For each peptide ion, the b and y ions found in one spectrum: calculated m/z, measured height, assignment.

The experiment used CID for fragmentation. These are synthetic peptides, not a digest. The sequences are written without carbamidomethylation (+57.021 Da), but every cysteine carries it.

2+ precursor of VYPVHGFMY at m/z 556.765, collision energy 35
850.392   100 "y7"
425.699   51 "y7++"
931.449   40 "b8"
466.228   37 "b8++"
263.139   25 "b2"
182.081   20 "y1"
800.409   9 "b7"
313.122   6 "y2"
507.231   5 "y8++"
596.319   3 "b5"
654.270   3 "y5"
459.260   2 "b4"
517.212   1 "y4"
753.339   1 "y6"

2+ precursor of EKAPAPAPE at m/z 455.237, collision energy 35
245.113   100 "y2"
413.203   42 "y4"
665.362   16 "b7"
581.293   15 "y6"
652.330   11 "y7"
316.150   5 "y3"
497.272   5 "b5"
484.240   4 "y5"
329.182   3 "b3"
381.711   2 "b8++"
148.060   1 "y1"

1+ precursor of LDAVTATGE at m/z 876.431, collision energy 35
571.309   100 "b6"
672.356   71 "b7"
729.378   43 "b8"
478.214   31 "y5"
500.271   18 "b5"
648.320   17 "y7"
577.283   11 "y6"
306.130   7 "y3"
300.155   5 "b3"
763.347   4 "y8"
377.167   2 "y4"
399.224   2 "b4"

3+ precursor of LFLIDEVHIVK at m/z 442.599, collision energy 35
533.319   100 "y9++"
261.160   16 "b2"
476.777   10 "y8++"
606.853   7 "y10++"
420.235   5 "y7++"
839.462   4 "y7"
374.244   3 "b3"
298.200   1 "y5++"
496.324   1 "y4"

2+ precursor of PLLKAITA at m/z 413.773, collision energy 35
616.403   100 "y6"
211.144   36 "b2"
636.444   32 "b6"
369.250   31 "b7++"
191.103   19 "y2"
729.487   15 "y7"
503.319   13 "y5"
737.492   13 "b7"
324.228   8 "b3"
304.187   3 "y3"
318.726   3 "b6++"
452.323   3 "b4"
523.360   3 "b5"
375.224   2 "y4"